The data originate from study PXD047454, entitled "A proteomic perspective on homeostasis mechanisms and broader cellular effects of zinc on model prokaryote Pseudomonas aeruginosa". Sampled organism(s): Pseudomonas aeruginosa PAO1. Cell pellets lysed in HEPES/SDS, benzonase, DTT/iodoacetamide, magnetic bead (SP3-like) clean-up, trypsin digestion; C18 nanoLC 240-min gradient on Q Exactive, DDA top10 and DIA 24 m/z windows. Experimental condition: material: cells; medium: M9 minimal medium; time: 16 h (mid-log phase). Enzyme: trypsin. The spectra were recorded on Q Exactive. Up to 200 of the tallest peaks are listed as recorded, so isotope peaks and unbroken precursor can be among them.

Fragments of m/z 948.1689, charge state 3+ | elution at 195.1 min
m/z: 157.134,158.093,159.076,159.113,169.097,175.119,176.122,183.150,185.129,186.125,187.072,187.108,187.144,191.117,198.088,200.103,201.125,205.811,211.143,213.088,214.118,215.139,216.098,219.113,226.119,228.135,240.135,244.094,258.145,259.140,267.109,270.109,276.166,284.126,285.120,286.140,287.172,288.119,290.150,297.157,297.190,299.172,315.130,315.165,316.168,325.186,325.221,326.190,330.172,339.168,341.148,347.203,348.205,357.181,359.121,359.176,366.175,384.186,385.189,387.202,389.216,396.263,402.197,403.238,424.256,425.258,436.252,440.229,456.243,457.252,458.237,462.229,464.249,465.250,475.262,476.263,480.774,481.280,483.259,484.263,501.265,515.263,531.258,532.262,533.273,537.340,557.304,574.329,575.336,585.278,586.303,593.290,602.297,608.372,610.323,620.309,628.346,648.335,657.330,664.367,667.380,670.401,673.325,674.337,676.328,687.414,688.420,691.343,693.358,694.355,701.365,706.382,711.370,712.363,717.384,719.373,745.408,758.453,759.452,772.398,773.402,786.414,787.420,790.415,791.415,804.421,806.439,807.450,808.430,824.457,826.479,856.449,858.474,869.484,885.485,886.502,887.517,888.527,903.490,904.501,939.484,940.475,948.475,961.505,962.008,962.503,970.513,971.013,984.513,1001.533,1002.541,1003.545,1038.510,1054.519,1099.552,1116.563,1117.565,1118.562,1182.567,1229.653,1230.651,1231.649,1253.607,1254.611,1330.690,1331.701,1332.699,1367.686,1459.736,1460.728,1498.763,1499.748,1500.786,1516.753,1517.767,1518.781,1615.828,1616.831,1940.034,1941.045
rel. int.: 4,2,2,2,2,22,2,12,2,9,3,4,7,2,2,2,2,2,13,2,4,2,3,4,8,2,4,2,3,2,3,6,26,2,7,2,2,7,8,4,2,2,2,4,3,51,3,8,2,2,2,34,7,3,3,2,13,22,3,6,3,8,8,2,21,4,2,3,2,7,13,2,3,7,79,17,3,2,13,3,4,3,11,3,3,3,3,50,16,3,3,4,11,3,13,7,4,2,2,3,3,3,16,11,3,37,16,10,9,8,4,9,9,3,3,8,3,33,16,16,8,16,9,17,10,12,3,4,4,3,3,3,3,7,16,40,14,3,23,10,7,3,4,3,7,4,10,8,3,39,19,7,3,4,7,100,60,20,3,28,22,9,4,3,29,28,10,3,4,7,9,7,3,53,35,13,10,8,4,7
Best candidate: VSAGSVFAALPLNVGETIDDQALVQATR [secure]
Chemical formula: C124H204N34O42; Calculated mass: 2841.4872 Da; Mass error: -0.8 ppm; Cleavages seen: 24 of 27; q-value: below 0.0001; From protein: Outer membrane protein assembly factor BamA (opr86, Q9HXY4); Location: 36-63; Stretches of unproven order: V1-S2, P11-N13
Fragment assignments:
1116.563 → y10
475.262 → y4
1117.565 → y10 isotope
1516.753 → y14
325.186 → int PLN
574.329 → y5
886.502 → y8
1001.533 → y9
687.414 → y6
1517.767 → y14 isotope
347.203 → y3
758.453 → y7
1330.690 → y12
1331.701 → y12 isotope
1229.653 → y11
276.166 → y2
903.490 → b10
384.186 → b5-H2O
175.119 → y1
1230.651 → y11 isotope
424.256 → int PLNV
1118.562 → y10 2nd isotope
1002.541 → y9 isotope
790.415 → b9
476.263 → y4 isotope
688.420 → y6 isotope
575.336 → y5 isotope
885.485 → b10-H2O
759.452 → y7 isotope
772.398 → b9-H2O
610.323 → int PLNVGE
211.143 → int LP
1518.781 → y14 2nd isotope
458.237 → y4-NH3
483.259 → b6-H2O
183.150 → int LP-CO
904.501 → b10 isotope
791.415 → b9 isotope
1615.828 → y15
970.513 → y18 2+
1332.699 → y12 2nd isotope
186.125 → int NV-CO
1498.763 → y14-H2O
1231.649 → y11 2nd isotope
1616.831 → y15 isotope
719.373 → b8
290.150 → int FAA
326.190 → int PLN isotope
971.013 → y18 2+ isotope
773.402 → b9-H2O isotope
402.197 → b5
187.144 → int TI-CO
1499.748 → y14-NH3
1941.045 → y18 isotope
288.119 → int GET
457.252 → y4-H2O
869.484 → y8-NH3
1099.552 → y10-NH3
1003.545 → y9 2nd isotope
348.205 → y3 isotope
270.109 → int GET-H2O
214.118 → int NV
425.258 → int PLNV isotope
501.265 → b6
157.134 → int AL-CO
297.157 → b4-H2O
1940.034 → y18
315.165 → b4
187.108 → b2
701.365 → b8-H2O
219.113 → int FA
240.135 → b3-H2O
1459.736 → y13
984.513 → y9-NH3
385.189 → b5-H2O isotope
216.098 → int SAG
557.304 → y5-NH3
258.145 → b3
961.505 → y18-H2O 2+
484.263 → b6-H2O isotope
187.072 → int GE
389.216 → int VFAA
359.121 → int DDQ
657.330 → y12-NH3 2+
286.140 → int VGE
244.094 → int DQ
287.172 → a4
648.335 → b7
169.097 → b2-H2O
185.129 → int AL
259.140 → y2-NH3
315.130 → int DQA
200.103 → int QA
176.122 → y1 isotope
228.135 → int LN
330.172 → y3-NH3
158.093 → y1-NH3
215.139 → int TI
159.113 → a2
299.172 → int VQA
191.117 → int FA-CO
159.076 → int SA
198.088 → int SAG-H2O